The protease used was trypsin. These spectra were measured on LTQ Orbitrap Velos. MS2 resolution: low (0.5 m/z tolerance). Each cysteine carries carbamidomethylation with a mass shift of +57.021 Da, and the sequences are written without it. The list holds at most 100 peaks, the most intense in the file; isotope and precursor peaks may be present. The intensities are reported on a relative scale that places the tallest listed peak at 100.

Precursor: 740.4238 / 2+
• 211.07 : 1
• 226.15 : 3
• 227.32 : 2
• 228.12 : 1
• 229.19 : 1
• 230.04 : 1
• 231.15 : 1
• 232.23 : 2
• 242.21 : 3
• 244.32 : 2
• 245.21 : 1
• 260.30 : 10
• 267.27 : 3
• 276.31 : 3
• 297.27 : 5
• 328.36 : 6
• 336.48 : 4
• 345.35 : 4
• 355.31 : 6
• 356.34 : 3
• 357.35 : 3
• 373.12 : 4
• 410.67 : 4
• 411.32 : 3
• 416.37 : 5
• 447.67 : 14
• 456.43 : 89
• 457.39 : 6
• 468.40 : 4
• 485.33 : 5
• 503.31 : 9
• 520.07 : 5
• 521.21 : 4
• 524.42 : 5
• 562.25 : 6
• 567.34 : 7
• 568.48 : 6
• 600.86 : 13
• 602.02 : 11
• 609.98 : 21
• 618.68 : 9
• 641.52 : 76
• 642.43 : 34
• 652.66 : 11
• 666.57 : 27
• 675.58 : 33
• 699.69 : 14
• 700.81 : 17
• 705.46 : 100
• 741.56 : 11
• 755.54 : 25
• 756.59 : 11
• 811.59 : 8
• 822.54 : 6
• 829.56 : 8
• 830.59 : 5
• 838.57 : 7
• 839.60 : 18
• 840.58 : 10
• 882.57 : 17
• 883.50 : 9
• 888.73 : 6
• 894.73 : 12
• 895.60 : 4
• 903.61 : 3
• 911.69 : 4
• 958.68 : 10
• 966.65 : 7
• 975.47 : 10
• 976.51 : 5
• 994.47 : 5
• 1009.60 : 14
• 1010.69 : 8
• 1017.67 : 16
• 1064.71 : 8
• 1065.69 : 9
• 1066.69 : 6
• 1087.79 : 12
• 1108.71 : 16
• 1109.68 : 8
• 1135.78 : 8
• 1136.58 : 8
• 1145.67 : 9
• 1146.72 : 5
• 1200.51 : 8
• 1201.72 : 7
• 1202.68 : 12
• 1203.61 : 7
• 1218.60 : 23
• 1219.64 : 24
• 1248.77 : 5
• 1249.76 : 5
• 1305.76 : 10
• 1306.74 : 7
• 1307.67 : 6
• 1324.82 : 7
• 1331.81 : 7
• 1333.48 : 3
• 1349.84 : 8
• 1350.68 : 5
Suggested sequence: IIQVDRNPQALGR
Conf.: 0.99
Modifications: none
Intensity explained: 38%
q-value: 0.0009
Precursor neutral mass: 1478.833 Da
Assignments: 232.23 is y2, 328.36 is y3-NH3, 345.35 is y3, 355.31 is b3, 416.37 is y4, 456.43 is y8^2+, 641.52 is y6, 642.43 is y6 iso1, 755.54 is y7, 756.59 is y7 iso1, 811.59 is a7, 822.54 is b7-NH3, 839.60 is b7, 840.58 is b7 iso1, 911.69 is y8, 1009.60 is y9-NH3, 1010.69 is y9-NH3 iso1, 1064.71 is b9, 1108.71 is y10-NH3, 1109.68 is y10-NH3 iso1, 1135.78 is b10, 1248.77 is b11, 1249.76 is b11 iso1, 1305.76 is b12, 1306.74 is b12 iso1, 1349.84 is y12-NH3, 1350.68 is y12-NH3 iso1